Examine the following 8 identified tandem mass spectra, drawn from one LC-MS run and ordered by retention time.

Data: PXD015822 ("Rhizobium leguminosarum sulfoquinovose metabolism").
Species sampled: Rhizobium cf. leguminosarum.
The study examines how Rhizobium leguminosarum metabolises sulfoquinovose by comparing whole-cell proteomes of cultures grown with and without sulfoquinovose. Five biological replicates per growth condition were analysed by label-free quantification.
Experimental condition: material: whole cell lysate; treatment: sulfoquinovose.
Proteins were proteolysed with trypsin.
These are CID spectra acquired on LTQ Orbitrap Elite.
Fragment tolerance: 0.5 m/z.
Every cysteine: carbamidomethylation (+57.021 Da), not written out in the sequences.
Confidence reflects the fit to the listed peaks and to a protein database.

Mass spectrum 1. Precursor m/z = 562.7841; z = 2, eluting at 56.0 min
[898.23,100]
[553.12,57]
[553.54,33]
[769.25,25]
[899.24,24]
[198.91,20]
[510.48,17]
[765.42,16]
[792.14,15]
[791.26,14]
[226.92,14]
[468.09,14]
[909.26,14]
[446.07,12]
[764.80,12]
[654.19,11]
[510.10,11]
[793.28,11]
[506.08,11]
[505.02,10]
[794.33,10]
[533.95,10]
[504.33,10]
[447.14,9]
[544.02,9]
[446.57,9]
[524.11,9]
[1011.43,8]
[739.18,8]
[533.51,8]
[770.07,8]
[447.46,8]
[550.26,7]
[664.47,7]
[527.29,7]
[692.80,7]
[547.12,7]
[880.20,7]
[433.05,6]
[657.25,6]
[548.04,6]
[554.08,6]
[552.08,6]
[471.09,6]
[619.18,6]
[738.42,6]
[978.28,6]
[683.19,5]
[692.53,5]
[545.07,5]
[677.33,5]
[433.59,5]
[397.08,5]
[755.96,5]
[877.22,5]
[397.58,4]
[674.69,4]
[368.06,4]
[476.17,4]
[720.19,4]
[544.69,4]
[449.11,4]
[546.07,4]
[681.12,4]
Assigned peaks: y7 898.23 | parent-H2O++ 553.54 | y6 769.25 | y7 iso1 899.24 | a2 198.91 | b2 226.92 | y4 468.09 | y5 654.19 | y8++ 506.08 | y8 1011.43 | y6 iso1 770.07 | y7-H2O 880.20 | b5 657.25 | b4 471.09 | b8 978.28 | b7 877.22
Best hit: LLEDWGYTK (99%)
Mods: none
Backbone bonds with an ion: 7 of 8
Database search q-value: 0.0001
Order taken from the database: G6-Y7

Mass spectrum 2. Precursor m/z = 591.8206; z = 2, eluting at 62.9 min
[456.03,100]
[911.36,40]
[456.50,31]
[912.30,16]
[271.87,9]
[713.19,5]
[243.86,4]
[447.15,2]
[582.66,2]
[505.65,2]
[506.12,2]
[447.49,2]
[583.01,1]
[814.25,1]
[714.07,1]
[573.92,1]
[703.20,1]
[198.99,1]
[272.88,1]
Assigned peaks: y8++ 456.03 | y8 911.36 | y8 iso1 912.30 | b3 271.87 | y6 713.19 | a3 243.86 | y8-H2O++ 447.15 | parent-H2O++ 582.66 | y6 iso1 714.07
Best hit: DGVPTPQDIIK (90%)
Mods: none
Backbone bonds with an ion: 2 of 10
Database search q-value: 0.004
Order taken from the database: D1-V3, P4-T5, P6-K11

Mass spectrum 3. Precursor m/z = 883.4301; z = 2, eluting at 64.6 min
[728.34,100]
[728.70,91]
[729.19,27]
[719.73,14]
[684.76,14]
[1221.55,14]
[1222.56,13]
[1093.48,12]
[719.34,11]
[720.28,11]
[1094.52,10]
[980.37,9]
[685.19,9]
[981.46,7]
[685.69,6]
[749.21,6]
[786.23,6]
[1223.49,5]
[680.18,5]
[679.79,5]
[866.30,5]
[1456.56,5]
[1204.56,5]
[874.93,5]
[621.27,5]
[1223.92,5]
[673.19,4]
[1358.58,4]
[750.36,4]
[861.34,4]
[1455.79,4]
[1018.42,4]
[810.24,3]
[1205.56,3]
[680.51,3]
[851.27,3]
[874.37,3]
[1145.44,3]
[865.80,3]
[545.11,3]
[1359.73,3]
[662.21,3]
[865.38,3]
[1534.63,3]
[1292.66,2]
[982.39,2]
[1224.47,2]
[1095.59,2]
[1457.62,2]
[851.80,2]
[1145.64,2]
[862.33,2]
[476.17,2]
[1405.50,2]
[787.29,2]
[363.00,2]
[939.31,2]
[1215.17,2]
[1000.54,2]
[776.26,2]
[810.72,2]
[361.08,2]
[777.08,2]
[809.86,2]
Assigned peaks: y12++ 728.34 | y10 1221.55 | y10 iso1 1222.56 | y9 1093.48 | y12-H2O++ 719.34 | y9 iso1 1094.52 | y8 980.37 | b6 786.23 | y11++ 679.79 | y10-NH3 1204.56 | y5 621.27 | b5 673.19 | y11 1358.58 | y6 750.36 | y7-H2O 861.34 | y12 1455.79 | y10-NH3 iso1 1205.56 | parent-H2O++ 874.37 | b9 1145.44 | b4 545.11 | y11 iso1 1359.73 | b12 1534.63 | b10 1292.66 | b11 1405.50 | b6 iso1 787.29 | y3 361.08
Best hit: FYPHQLTEEFIEGR (99%)
Mods: none
Backbone bonds with an ion: 10 of 13
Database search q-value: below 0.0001
Order taken from the database: F1-Y2, T7-E8, G13-R14

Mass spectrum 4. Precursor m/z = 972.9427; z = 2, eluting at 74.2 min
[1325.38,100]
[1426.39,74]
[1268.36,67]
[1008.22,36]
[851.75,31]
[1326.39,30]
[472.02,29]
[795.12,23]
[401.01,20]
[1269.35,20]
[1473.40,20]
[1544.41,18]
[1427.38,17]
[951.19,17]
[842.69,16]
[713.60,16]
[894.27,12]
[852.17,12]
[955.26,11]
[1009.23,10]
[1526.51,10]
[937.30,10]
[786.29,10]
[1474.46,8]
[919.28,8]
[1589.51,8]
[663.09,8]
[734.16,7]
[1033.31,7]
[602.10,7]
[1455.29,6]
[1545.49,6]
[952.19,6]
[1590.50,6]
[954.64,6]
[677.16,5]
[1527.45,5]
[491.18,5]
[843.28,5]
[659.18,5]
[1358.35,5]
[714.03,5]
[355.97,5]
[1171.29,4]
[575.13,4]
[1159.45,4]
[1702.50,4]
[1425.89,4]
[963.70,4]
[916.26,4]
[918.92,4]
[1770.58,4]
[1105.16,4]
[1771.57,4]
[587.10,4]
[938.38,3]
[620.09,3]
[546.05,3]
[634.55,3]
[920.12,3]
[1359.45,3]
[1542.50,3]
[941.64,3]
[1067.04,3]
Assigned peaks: y12 1325.38 | y13 1426.39 | y11 1268.36 | y9 1008.22 | y15++ 851.75 | y12 iso1 1326.39 | y4 472.02 | y14++ 795.12 | y3 401.01 | y11 iso1 1269.35 | b13 1473.40 | b14 1544.41 | y13 iso1 1427.38 | y8 951.19 | y15-H2O++ 842.69 | y13++ 713.60 | y7 894.27 | y9 iso1 1009.23 | b14-H2O 1526.51 | b8 937.30 | y14-H2O++ 786.29 | b13 iso1 1474.46 | b8-H2O 919.28 | y14 1589.51 | y12++ 663.09 | y6 734.16 | b10-H2O 1033.31 | b5-H2O 602.10 | b13-H2O 1455.29 | b14 iso1 1545.49 | y8 iso1 952.19 | y14 iso1 1590.50 | b6 677.16 | b14-H2O iso1 1527.45 | a4 491.18 | b6-H2O 659.18 | b12 1358.35 | b3 355.97 | y10 1171.29 | y15 1702.50 | parent-H2O++ 963.70 | y16++ 916.26 | b16 1770.58 | b16 iso1 1771.57 | y5 587.10 | b8 iso1 938.38 | b5 620.09 | y11++ 634.55 | b8-H2O iso1 920.12 | b12 iso1 1359.45
Best hit: IELYTGPYGGCFDAPER (99%)
Mods: only the fixed ones
Backbone bonds with an ion: 15 of 16
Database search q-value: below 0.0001
Order taken from the database: P15-E16

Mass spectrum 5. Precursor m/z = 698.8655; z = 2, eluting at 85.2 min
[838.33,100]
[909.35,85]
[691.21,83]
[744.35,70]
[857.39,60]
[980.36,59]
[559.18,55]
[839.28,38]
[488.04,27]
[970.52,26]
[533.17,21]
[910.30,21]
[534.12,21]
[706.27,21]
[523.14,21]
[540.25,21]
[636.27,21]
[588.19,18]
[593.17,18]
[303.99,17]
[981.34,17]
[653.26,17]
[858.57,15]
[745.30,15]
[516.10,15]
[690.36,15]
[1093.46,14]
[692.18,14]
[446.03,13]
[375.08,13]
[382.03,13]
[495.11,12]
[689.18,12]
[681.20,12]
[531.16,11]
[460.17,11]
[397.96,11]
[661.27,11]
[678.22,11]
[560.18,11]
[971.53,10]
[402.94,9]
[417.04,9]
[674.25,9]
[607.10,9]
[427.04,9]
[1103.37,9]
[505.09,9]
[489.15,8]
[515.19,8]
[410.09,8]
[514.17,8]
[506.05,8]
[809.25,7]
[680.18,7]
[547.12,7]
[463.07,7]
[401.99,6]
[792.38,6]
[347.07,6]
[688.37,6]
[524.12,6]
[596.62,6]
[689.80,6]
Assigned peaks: y7 838.33 | y8 909.35 | y6 691.21 | y9 980.36 | b6 559.18 | y7 iso1 839.28 | b5 488.04 | y8 iso1 910.30 | b7 706.27 | y4 523.14 | b3 303.99 | y9 iso1 981.34 | y10 1093.46 | y6 iso1 692.18 | a5 460.17 | b6 iso1 560.18 | b4 417.04 | b11 1103.37 | y4-H2O 505.09 | b5 iso1 489.15 | y10++ 547.12 | b7-H2O 688.37 | y4 iso1 524.12 | y11++ 596.62 | parent-H2O++ 689.80
Best hit: GFVIAAFPANDFK (99%)
Mods: none
Backbone bonds with an ion: 8 of 12
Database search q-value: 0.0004
Order taken from the database: G1-F2, P8-A9, N10-D11, F12-K13

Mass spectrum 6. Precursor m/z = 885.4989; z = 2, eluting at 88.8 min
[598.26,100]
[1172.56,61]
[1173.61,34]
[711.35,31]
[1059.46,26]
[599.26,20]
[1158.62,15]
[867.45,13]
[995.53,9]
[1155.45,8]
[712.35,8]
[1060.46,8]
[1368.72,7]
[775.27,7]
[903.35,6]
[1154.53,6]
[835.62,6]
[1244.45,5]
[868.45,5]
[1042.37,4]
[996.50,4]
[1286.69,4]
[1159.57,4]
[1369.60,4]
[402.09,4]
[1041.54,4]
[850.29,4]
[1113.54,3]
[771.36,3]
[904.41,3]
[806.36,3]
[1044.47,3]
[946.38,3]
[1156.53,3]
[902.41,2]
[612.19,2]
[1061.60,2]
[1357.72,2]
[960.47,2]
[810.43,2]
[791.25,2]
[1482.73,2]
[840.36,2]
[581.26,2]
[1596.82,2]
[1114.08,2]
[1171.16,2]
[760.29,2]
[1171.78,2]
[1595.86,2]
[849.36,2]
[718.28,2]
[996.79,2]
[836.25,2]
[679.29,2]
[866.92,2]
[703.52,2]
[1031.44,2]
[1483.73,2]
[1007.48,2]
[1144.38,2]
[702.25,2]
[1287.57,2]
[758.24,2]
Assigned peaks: y5 598.26 | b11 1172.56 | b11 iso1 1173.61 | y6 711.35 | b10 1059.46 | y5 iso1 599.26 | y10 1158.62 | y8 867.45 | y9 995.53 | b11-NH3 1155.45 | y6 iso1 712.35 | b10 iso1 1060.46 | b13 1368.72 | b7 775.27 | b8 903.35 | b11-H2O 1154.53 | y8 iso1 868.45 | b10-NH3 1042.37 | y9 iso1 996.50 | y11 1286.69 | y10 iso1 1159.57 | b13 iso1 1369.60 | y3 402.09 | b10-H2O 1041.54 | y14++ 771.36 | b8 iso1 904.41 | b11-NH3 iso1 1156.53 | b6 612.19 | y12 1357.72 | b9 960.47 | y7 810.43 | b14 1482.73 | b14 iso1 1483.73 | y11 iso1 1287.57
Best hit: LDIAAQYQGVIPVNIR (99%)
Mods: none
Backbone bonds with an ion: 11 of 15
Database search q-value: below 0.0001
Order taken from the database: L1-D2, I3-A4, P12-V13, I15-R16

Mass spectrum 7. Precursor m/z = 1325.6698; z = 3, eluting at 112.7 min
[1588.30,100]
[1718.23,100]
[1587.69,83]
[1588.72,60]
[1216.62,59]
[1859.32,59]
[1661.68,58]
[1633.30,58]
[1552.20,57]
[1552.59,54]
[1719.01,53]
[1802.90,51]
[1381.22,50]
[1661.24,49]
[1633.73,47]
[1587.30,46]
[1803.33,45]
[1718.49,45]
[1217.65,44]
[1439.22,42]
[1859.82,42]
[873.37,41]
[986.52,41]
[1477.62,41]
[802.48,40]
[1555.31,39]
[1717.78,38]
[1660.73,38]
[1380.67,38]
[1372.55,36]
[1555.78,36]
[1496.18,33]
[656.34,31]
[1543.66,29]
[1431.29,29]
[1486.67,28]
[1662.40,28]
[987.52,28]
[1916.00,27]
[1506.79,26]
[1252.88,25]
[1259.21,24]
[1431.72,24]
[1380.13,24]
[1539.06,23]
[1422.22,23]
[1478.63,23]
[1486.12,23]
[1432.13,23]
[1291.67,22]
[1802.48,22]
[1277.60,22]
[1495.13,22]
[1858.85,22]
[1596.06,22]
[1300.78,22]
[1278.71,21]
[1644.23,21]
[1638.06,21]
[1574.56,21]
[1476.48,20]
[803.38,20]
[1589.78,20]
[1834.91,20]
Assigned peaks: b30++ 1718.23 | b28++ 1587.69 | y11 1216.62 | y29++ 1633.30 | b27++ 1552.20 | b29++ 1661.24 | y11 iso1 1217.65 | y8 873.37 | y9 986.52 | y7 802.48 | b24++ 1380.67 | y9 iso1 987.52 | y25++ 1431.72 | b26-H2O++ 1486.12 | b26++ 1495.13 | b33++ 1858.85 | y7 iso1 803.38
Best hit: ILQDQLGVFVNFDEPQKETEEEAVTELAFNPALLK (90%)
Mods: none
Backbone bonds with an ion: 9 of 34
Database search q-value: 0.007
Order taken from the database: I1-L6, G7-V10, N11-V24, T25-E26, P31-L33, L34-K35

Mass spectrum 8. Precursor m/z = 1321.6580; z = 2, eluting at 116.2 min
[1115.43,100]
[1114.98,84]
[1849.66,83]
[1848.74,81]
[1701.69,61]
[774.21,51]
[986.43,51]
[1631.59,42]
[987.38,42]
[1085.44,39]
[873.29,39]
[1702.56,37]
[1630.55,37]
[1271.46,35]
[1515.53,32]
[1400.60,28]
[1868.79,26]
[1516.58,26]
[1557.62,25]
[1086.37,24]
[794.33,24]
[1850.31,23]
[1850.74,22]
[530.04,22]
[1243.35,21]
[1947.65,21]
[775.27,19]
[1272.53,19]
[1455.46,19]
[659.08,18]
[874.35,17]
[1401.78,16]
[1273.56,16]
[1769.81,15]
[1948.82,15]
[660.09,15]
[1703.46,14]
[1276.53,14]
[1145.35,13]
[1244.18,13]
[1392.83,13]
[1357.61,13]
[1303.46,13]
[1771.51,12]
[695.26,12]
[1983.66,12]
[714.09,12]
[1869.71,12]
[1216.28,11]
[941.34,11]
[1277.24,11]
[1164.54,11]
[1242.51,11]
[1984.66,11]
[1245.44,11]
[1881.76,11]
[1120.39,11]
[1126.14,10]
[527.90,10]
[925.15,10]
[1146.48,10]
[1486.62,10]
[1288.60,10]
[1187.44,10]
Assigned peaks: y21++ 1115.43 | y17 iso1 1849.66 | y17 1848.74 | y16 1701.69 | y7 774.21 | y9 986.43 | y15 iso1 1631.59 | y10 1085.44 | y8 873.29 | y16 iso1 1702.56 | y15 1630.55 | y12 1271.46 | y14 1515.53 | y13 1400.60 | b18 1868.79 | y14 iso1 1516.58 | b15 1557.62 | y10 iso1 1086.37 | b8 794.33 | y5 530.04 | y18 1947.65 | y7 iso1 775.27 | y12 iso1 1272.53 | y6 659.08 | y8 iso1 874.35 | y13 iso1 1401.78 | b17 1769.81 | y18 iso1 1948.82 | b7 695.26 | b18 iso1 1869.71 | b9 941.34 | y22++ 1164.54 | b12 1242.51
Best hit: AWGVPIAVFADDEGEVLVDEAVNAR (99%)
Mods: none
Backbone bonds with an ion: 15 of 24
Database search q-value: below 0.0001
Order taken from the database: A1-G3, P5-A7, G14-E15, A21-R25